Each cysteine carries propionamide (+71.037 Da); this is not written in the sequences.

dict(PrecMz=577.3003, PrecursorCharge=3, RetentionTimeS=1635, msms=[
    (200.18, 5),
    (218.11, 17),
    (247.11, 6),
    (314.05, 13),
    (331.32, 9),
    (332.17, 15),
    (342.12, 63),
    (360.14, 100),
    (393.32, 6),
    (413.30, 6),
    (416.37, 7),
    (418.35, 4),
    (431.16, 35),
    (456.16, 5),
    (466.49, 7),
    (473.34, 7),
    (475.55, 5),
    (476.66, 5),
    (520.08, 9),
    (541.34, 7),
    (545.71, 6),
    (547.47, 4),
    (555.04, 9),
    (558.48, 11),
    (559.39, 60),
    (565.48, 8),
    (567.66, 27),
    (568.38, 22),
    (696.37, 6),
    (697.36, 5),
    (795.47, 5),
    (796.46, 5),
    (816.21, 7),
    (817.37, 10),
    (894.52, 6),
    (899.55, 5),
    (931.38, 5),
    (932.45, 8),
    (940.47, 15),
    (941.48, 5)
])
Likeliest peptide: LHVHSDAAGGPEVLEAK
Probability: 90%
Mass error: -0.2 ppm | Explained intensity: 23% | Bonds covered: 4 of 16 | Order not shown by the fragments: L1-A8, P11-E12, V13-E15, A16-K17
Peaks accounted for: y2+ at 218.11, y5+ at 559.39, y7++ at 393.32, y9+ at 899.55, b8++ at 416.37, b10++ at 473.34, y2-H2O+ at 200.18, y5-H2O+ at 541.34, b3-H2O+ at 332.17

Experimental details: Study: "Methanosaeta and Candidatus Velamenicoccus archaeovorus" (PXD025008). Conditions of this sample: run type: fraction series; organism: Methanosaeta and Candidatus Velamenicoccus archaeovorus (enrichment culture); material: cells; medium: methanogenic medium with limonene as carbon source; fraction: gel slice 10. Peptides were produced with trypsin as the protease. Spectra were recorded on LTQ Orbitrap Velos using CID fragmentation. Low-resolution MS/MS; allow 0.5 m/z on fragment masses.